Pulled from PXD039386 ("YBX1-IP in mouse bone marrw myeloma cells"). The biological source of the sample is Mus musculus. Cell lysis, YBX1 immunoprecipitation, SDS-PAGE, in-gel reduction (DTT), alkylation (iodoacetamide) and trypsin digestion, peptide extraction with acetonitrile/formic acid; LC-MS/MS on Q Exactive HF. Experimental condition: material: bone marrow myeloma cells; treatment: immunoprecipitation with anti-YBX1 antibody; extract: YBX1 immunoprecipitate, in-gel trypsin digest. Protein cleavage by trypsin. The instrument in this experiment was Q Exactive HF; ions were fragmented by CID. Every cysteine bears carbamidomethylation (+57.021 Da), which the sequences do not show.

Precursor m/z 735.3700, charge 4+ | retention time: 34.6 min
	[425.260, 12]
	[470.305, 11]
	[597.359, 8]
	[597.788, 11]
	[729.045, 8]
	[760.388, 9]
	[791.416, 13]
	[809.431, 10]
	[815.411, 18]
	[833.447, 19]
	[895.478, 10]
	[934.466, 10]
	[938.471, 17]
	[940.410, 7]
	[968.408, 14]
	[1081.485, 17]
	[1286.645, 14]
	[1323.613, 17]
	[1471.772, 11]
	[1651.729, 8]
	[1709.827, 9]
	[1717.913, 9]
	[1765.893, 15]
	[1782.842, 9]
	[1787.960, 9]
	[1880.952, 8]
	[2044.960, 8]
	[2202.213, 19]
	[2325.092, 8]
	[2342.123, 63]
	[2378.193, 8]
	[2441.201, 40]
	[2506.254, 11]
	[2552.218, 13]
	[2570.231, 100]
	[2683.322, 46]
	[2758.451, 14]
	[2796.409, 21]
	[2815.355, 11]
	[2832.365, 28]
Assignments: 2570.23 -> y22 | 2342.12 -> y20 | 2683.32 -> y23 | 2441.20 -> y21 | 2796.41 -> y24 | 815.41 -> y7-NH3 | 1286.65 -> y11 | 2552.22 -> y22-H2O | 1709.83 -> b16 | 2325.09 -> y20-NH3 | 597.36 -> b6
Likeliest peptide: AALLEVFQEAHEQSVGM(+15.99)LHLTESINR (90%)
PTMs: oxidation on M17; Formula: C127H204N36O42S; Precursor error: -5.0 ppm; Explained intensity: 49%; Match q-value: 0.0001; Protein match: DNA replication licensing factor MCM3 (Mcm3, P25206); Protein's organism: Mus musculus; Precursor neutral mass: 2937.451 Da; Order not fixed by the main ion series: F7-V15, M17-R26